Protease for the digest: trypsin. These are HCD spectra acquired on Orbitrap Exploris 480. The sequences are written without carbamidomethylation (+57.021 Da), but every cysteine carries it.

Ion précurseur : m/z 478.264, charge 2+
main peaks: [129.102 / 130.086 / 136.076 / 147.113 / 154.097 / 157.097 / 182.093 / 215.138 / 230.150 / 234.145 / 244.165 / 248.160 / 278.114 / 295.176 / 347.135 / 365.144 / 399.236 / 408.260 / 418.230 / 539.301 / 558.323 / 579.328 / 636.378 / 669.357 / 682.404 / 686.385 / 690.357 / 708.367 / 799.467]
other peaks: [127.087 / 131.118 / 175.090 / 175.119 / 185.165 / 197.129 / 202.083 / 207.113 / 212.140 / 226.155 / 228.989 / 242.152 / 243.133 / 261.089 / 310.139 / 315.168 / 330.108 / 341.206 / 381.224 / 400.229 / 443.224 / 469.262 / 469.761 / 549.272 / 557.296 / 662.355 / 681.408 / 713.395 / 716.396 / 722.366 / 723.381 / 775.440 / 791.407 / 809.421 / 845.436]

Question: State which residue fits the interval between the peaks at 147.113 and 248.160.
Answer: For a gap of 101.047, the match is threonine (T), with residue mass 101.048.

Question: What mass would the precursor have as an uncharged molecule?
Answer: 954.513 Da [(m/z − 1.00728) × 2].

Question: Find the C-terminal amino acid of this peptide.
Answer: The residue is lysine (K).

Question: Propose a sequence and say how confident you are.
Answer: EIRPPDTK (prob. 95%)

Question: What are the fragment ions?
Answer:
y1-H2O: 129.10
y1-NH3: 130.09
y1: 147.11
a2: 215.14
y2-H2O: 230.15
b2: 243.13
y2: 248.16
int(PPD): 310.14
b3-H2O: 381.22
b3: 399.24
precursor-H2O 2+: 469.26
y5: 557.30
b6-H2O: 690.36
b6: 708.37
y6: 713.40
b7-H2O: 791.41
b7: 809.42

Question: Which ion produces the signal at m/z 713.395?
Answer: The signal at m/z 713.395 is annotated y6: the last 6 residues (RPPDTK), charge 1+.

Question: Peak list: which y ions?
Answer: y1, y2, y5 and y6.

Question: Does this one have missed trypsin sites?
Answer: No missed sites.